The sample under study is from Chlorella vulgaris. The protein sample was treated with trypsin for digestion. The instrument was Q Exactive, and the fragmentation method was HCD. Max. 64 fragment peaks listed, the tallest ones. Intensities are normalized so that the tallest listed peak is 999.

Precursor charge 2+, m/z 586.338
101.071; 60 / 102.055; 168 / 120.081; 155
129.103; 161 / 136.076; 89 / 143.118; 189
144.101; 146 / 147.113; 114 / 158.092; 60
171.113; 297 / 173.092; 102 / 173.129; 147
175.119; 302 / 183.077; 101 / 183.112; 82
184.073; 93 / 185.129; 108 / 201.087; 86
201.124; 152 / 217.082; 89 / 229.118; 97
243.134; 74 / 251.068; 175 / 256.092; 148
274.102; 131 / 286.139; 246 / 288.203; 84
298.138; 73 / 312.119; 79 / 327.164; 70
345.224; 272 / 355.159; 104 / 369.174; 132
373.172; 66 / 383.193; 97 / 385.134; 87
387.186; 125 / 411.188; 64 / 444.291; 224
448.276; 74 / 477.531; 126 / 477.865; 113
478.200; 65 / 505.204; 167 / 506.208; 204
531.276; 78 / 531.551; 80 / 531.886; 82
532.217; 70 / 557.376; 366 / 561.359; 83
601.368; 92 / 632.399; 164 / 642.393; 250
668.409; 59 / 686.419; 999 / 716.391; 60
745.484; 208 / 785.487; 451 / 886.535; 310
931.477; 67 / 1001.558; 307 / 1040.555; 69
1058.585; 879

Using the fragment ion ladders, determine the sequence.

At charge 2+, a precursor m/z of 586.338 gives a neutral mass of 1170.661 Da.

y ladder from the C-terminus, baseline water + proton = 19.018:
y1 175.119: +156.101 = R
y2 288.203: +113.084 = L/I
y3 345.224: +57.021 = G
y4 444.291: +99.067 = V
y5 557.376: +113.085 = L/I
y6 686.419: +129.043 = E
y7 785.487: +99.068 = V
y8 886.535: +101.048 = T
y9 1001.558: +115.023 = D
y10 1058.585: +57.027 = G
Remainder from the last y ion to MH+: 113.08 = L/I

b series read N-terminus first; origin at a proton (1.007):
b2 171.113: +170.106 = a mass that would fit A + V, or G + L/I
b3 286.139: +115.026 = D
b4 387.186: +101.047 = T

The peptide IGDTVELVGLR is the match, with a theoretical mass of 1170.661 Da. Caveat: nothing in these steps tells L from I.

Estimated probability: 99%
Assignments: y6 = 686.419; y10 = 1058.585; y7 = 785.487; y5 = 557.376; y8 = 886.535; y9 = 1001.558; y1 = 175.119; b2 = 171.113; y3 = 345.224; b3 = 286.139; y4 = 444.291; a2 = 143.118; imm(E) = 102.055; internal TV = 201.124; internal GDT-H2O = 256.092; internal TV-CO = 173.129; b4-H2O = 369.174; internal GDT = 274.102; b4 = 387.186; internal VE = 229.118; internal DT = 217.082; y2 = 288.203; internal TV-H2O = 183.112; internal EL = 243.134; internal GDTV = 373.172; y1-NH3 = 158.092; y6-H2O = 668.409